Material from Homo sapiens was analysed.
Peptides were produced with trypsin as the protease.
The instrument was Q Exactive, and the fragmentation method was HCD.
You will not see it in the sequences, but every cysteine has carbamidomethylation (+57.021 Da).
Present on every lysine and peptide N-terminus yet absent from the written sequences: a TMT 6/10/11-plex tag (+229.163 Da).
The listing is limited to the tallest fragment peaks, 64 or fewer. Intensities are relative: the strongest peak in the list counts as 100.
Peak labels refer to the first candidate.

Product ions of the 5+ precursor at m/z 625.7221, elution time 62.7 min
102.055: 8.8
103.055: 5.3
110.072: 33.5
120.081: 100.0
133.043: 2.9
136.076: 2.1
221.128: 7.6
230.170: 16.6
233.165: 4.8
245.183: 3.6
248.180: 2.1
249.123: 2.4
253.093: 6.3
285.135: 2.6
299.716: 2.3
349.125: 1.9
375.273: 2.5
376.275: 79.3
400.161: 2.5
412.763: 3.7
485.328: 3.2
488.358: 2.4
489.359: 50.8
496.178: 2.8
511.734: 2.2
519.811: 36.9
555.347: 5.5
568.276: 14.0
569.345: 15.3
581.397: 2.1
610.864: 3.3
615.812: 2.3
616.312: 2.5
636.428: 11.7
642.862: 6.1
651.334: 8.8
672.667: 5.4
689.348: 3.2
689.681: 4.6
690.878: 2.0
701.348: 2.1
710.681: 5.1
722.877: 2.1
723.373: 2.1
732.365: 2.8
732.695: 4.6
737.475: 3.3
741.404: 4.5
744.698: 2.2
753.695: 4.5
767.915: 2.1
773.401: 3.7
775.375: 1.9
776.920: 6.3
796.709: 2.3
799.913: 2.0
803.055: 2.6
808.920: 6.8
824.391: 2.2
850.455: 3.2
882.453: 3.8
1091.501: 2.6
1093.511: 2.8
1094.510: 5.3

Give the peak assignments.
376.275 [y1] | 489.359 [y2] | 245.183 [y2(2+)] | 636.428 [y3] | 737.475 [y4] | 299.716 [b3(2+)] | 412.763 [b5(2+)] | 519.811 [b7(2+)] | 569.345 [b8(2+)] | 642.862 [b9(2+)] | 722.877 [b10(2+)] | 773.401 [b11(2+)] | 808.920 [b12(2+)] | 882.453 [b13(2+)] | 672.667 [b15(3+)] | 710.681 [b16(3+)] | 753.695 [b17(3+)] | 796.709 [b18(3+)] | 581.397 [b3-NH3] | 799.913 [b12-H2O(2+)] | 221.128 [int. TF-CO] | 249.123 [int. TF] | 253.093 [int. HD] | 285.135 [int. FH] | 400.161 [int. FHD] | 496.178 [int. HDNE] | 102.055 [Imm-E] | 110.072 [Imm-H] | 120.081 [Imm-F] | 133.043 [Imm-C(cam)] | 230.170 [tag ion] | 723.373 [b10(2+) 13C]

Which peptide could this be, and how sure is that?
1. LVRPEVDVM[+15.9949]CTAFHDNEETFLK	0.99